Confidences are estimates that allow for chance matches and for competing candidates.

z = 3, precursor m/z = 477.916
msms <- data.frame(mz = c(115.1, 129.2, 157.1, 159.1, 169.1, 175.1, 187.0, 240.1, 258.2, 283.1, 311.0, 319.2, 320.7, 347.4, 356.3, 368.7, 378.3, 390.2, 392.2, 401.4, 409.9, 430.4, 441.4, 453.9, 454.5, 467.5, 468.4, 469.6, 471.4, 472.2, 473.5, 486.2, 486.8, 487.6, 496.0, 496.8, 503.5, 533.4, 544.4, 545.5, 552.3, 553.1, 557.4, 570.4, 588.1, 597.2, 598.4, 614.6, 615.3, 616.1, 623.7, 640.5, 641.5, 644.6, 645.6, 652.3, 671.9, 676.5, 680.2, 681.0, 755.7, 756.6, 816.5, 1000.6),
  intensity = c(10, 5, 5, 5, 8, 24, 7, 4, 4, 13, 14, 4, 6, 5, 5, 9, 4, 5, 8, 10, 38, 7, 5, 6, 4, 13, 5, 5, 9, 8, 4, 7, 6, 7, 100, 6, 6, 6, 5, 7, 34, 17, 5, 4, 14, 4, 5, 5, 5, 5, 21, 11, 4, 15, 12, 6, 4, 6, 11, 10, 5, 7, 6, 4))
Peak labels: y1 at 175.1, y6++ at 409.9, y7++ at 467.5, y8++ at 496.0, y9++ at 552.3, y9+++ at 368.7, y10++ at 588.1, y11++ at 623.7, b2 at 187.0, b3 at 258.2, b2-H2O at 169.1, b3-H2O at 240.1, b4-H2O at 311.0, a2 at 159.1
Likeliest peptide: EGAAIGDFKRPDR
Est. probability: 99%
Also possible: nothing close
PTMs: none
Calculated monoisotopic mass: 1430.7266 Da
Intensity explained: 47%
Backbone bonds with an ion: 7 of 12
Observed mass: 1430.726 Da

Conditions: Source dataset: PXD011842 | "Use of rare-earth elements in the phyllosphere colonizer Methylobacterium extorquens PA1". organism=Methylorubrum extorquens PA1. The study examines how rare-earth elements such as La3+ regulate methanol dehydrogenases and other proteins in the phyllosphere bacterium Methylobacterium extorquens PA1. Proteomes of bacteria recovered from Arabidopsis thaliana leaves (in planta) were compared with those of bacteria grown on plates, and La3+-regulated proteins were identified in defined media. Recorded for this sample: strain: PA1; material: bacterial cells. Protease: trypsin. The instrument was Orbitrap Fusion, and the fragmentation method was HCD. The fragment scans are low resolution (about ±0.5 m/z).